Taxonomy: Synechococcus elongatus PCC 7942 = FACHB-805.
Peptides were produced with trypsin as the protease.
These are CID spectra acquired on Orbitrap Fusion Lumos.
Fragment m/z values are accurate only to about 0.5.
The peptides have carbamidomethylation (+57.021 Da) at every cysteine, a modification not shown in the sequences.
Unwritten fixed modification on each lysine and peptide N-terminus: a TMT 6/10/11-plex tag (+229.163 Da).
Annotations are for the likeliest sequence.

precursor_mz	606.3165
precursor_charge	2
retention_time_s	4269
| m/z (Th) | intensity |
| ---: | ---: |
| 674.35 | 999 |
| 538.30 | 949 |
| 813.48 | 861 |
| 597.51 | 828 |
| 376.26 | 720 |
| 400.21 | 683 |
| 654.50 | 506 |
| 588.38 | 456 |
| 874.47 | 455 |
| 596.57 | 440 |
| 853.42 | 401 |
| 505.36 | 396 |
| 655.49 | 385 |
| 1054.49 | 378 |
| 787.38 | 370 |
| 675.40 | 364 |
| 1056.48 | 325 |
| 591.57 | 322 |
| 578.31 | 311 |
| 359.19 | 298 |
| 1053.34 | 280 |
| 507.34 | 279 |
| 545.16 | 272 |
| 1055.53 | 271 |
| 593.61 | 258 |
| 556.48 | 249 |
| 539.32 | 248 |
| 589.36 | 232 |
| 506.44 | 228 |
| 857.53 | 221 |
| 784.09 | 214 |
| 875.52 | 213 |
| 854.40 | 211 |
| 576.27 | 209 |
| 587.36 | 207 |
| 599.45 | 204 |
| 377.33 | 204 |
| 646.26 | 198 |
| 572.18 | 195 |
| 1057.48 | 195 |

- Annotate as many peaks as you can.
    538.30 y4
  853.42 y6
  359.19 b1
  545.16 b2
  674.35 b3
  787.38 b4
  874.47 b5
  646.26 a3
  597.51 parent-18^2
  539.32 y4 isotope
  675.40 b3 isotope
  854.40 y6 isotope
  875.52 b5 isotope

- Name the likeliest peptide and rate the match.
  EWELSYR
Conf.: very strong, 99%

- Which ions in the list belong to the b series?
  b1, b2, b3, b4 and b5.

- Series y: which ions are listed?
  y4 and y6.

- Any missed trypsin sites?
  None.